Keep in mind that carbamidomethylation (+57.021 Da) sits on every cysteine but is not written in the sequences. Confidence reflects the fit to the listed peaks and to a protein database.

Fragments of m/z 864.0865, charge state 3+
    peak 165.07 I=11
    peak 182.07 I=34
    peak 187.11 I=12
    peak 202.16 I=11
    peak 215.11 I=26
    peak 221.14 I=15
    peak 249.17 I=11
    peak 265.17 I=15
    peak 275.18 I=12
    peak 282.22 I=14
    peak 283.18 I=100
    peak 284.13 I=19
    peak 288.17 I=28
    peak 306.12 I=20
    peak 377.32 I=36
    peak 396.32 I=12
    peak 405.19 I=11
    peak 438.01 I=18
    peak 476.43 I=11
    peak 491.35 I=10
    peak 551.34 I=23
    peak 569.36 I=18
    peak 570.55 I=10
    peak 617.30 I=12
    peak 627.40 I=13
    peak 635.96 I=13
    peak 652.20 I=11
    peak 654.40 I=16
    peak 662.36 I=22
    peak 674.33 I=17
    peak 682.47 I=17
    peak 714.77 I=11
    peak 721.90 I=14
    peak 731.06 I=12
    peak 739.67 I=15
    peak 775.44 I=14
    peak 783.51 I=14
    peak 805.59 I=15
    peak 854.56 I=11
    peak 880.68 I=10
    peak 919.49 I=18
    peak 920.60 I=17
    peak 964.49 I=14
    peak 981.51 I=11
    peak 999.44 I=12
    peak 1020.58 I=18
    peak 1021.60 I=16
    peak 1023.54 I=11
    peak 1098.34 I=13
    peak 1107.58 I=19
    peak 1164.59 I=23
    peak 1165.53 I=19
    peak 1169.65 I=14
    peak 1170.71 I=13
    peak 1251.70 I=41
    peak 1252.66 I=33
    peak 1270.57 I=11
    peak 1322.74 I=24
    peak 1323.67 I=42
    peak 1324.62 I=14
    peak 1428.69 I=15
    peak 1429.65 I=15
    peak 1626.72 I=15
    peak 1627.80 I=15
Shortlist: {"SNSSGNLHMAGLTASPTPPSSSIITY": "90%"}
Modified residues: none
Molecular formula: C110H176N30O40S
Precursor error: -0.2 ppm
Share of listed intensity explained: 41%
Bond coverage: 10 of 25
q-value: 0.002
Protein: Serine/threonine-protein kinase tousled-like 1 (TLK1, Q9UKI8)
Position in protein: 741-766
Protein's organism: Homo sapiens
Peak annotations:
y2: 283.18
b14-H2O: 1323.67
y25^2: 1251.70
y1: 182.07
b14-H2O^2: 662.36
b17+i: 1627.80
b17: 1626.72
b15: 1428.69
b15+i: 1429.65
b12: 1169.65
b14-H2O+i: 1324.62
y9: 964.49
b12+i: 1170.71
b23^2: 1098.34
b13^2: 635.96
b10: 999.44
y3: 396.32
a5: 405.19
b2: 202.16
b10-H2O: 981.51
b15^2: 714.77
b13: 1270.57
y4-H2O or b10-H2O^2: 491.35

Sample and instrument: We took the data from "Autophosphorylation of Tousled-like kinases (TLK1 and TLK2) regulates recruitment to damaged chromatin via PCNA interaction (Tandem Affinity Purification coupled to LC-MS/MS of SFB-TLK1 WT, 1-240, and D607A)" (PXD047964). organism=Homo sapiens. Recorded for this sample: strain: HEK293T; material: cells; treatment: tandem affinity purification with SFB-TLK1 bait; extract: streptavidin and S-protein affinity purified complexes. Peptides were generated by digestion with trypsin. Run on Orbitrap Fusion Lumos. Low-resolution MS/MS; allow 0.5 m/z on fragment masses.